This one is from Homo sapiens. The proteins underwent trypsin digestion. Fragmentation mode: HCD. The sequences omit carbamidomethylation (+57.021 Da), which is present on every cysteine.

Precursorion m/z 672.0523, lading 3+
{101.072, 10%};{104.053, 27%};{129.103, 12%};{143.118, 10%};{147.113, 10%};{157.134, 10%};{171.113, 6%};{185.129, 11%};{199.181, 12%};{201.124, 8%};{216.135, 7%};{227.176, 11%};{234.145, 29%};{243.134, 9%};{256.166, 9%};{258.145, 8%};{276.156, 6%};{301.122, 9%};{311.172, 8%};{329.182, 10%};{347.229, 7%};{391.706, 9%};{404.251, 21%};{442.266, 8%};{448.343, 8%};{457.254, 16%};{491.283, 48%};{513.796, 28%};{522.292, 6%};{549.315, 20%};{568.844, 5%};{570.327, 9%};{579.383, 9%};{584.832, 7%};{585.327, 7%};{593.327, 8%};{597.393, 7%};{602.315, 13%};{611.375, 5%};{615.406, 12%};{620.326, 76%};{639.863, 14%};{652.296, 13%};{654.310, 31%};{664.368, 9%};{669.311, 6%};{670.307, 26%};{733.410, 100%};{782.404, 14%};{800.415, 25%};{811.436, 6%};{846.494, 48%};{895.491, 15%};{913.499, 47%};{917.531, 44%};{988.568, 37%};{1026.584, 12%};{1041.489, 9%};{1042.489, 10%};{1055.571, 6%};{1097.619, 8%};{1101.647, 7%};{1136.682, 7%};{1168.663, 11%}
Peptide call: LSQLQTELLAALLESGLSK (99%)
Chemical formula: C89H156N22O30
Theoretical neutral mass: 2013.1358 Da
Bonds covered: 16 of 18
From protein: Hepatocyte nuclear factor 1-alpha (HNF1A, P20823)
Protein positions: 5-23
Peak annotations: 147.113: y1, 234.145: y2, 347.229: y3, 404.251: y4, 491.283: y5, 620.326: y6, 733.410: y7, 846.494: y8, 917.531: y9, 988.568: y10, 1101.647: y11, 201.124: b2, 329.182: b3, 442.266: b4, 570.327: b5, 800.415: b7, 913.499: b8, 1026.584: b9, 1097.619: b10, 1168.663: b11, 129.103: y1-H2O, 216.135: y2-H2O, 602.315: y6-H2O, 311.172: b3-H2O, 782.404: b7-H2O, 895.491: b8-H2O, 143.118: internal GL-CO, 157.134: internal LA-CO, 171.113: internal GL, 185.129: internal LA, 199.181: internal LL-CO, 227.176: internal LL, 243.134: internal EL, 256.166: internal LAA, 258.145: internal SGL, 101.072: imm(Q)